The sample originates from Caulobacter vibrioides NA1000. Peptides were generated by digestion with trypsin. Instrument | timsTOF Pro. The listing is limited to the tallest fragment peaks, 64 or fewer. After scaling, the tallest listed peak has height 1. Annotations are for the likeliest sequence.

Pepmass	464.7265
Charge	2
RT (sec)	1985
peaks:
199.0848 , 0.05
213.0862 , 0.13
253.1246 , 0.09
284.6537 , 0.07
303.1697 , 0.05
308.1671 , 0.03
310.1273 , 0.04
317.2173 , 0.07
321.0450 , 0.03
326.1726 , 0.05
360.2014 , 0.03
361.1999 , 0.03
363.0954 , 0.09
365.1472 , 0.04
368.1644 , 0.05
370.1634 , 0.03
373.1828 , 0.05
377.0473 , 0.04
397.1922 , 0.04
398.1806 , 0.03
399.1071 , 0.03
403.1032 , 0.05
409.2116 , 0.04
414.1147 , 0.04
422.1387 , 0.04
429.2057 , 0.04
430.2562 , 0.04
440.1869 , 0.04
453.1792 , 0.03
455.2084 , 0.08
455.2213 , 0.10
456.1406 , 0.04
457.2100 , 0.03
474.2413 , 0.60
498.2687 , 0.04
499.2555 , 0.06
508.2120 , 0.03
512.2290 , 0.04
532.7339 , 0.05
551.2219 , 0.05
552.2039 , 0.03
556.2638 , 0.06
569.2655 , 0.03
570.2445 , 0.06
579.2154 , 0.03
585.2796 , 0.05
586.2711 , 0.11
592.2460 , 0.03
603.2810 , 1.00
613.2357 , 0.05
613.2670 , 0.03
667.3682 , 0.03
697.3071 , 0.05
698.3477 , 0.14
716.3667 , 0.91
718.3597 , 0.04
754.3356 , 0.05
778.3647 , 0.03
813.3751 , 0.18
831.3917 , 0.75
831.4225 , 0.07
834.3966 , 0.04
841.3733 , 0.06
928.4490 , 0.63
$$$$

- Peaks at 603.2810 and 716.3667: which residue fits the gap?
  The interval measures 113.0857 and matches leucine or isoleucine (L/I), residue mass 113.0841.

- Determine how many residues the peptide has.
  It has 9 residues.

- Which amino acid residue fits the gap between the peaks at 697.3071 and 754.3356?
  The distance between the peaks is 57.0285, which fits the residue mass of glycine (G), 57.0215.

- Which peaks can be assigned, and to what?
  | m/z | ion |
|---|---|
| 360.2014 | y4 |
| 474.2413 | y5 |
| 603.2810 | y6 |
| 716.3667 | y7 |
| 831.3917 | y8 |
| 213.0862 | b2 |
| 326.1726 | b3 |
| 455.2084 | b4 |
| 569.2655 | b5 |
| 697.3071 | b7 |
| 754.3356 | b8 |
| 457.2100 | y5-NH3 |
| 585.2796 | y6-H2O |
| 698.3477 | y7-H2O |
| 813.3751 | y8-H2O |
| 928.4490 | p |

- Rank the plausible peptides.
  PDIENGAGR (confident)

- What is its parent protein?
  Uncharacterized protein (CCNA_01480, A0A0H3C815), residues 125 to 133.